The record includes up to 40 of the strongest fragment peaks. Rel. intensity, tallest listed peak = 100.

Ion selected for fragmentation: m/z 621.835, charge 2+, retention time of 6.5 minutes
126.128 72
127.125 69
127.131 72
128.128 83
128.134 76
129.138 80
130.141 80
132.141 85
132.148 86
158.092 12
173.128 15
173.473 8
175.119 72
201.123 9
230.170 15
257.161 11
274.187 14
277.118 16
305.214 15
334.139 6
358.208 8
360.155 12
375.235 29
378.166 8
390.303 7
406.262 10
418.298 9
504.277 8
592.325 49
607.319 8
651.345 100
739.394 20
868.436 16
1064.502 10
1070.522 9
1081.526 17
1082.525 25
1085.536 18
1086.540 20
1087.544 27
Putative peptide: [+304.2054]-TADFETVR
Conf.: very high, 99%
Modified residues: an iTRAQ 8-plex tag on the N-terminus
Formula: C47[13C]7H87N14[15N]O18
Calculated mass: 1241.6559 Da
Share of listed intensity explained: 30%
Bond coverage: 6 of 7
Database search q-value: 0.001
Species: Saccharomyces cerevisiae
Measured neutral mass: 1241.655 Da
Stretches of unproven order: A2-D3
Fragment assignments: y1 = 175.119, y2 = 274.187, y3 = 375.235, y4 = 504.277, y5 = 651.345, b1 = 406.262, b3 = 592.325, b4 = 739.394, b5 = 868.436, y1-NH3 = 158.092, y2-NH3 = 257.161, y3-NH3 = 358.208, int(ADF) = 334.139, int(FET-H2O) = 360.155, int(FET) = 378.166, tag ion = 305.214

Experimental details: Taxon: Saccharomyces cerevisiae. Protein cleavage by trypsin. The peptide ions were fragmented by HCD.